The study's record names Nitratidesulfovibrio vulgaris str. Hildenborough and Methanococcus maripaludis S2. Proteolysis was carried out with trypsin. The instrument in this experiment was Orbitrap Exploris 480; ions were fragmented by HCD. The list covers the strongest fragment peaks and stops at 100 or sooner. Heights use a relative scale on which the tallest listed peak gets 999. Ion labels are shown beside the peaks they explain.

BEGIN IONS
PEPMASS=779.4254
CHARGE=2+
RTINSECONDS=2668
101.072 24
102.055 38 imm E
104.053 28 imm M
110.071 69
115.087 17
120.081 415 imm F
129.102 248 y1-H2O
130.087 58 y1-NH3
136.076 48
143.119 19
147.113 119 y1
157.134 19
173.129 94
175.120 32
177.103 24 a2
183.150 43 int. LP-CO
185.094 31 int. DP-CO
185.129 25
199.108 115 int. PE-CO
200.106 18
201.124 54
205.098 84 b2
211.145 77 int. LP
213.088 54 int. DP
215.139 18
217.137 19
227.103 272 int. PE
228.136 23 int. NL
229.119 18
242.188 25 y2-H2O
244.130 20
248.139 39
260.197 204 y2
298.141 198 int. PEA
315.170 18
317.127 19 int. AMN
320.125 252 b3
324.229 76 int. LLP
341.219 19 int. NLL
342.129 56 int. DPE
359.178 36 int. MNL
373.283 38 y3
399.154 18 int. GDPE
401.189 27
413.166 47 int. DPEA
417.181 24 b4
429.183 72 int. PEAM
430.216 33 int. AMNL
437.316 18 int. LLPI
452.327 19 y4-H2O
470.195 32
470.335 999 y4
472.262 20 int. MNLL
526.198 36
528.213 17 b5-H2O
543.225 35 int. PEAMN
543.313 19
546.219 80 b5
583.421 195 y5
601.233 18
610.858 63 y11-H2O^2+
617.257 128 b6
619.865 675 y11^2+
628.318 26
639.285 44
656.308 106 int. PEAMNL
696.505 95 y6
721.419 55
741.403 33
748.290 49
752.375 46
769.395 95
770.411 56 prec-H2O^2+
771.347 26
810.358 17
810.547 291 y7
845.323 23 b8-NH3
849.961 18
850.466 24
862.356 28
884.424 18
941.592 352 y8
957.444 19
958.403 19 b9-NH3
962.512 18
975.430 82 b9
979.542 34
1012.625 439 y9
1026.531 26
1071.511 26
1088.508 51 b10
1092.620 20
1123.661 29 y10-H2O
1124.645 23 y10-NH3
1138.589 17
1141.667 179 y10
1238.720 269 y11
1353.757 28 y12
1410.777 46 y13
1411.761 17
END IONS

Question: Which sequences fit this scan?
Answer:
- FGDPEAMNLLPILK [confident, 99%]

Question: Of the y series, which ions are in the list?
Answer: y1, y2, y3, y4, y5, y6, y7, y8, y9, y10, y11, y12 and y13.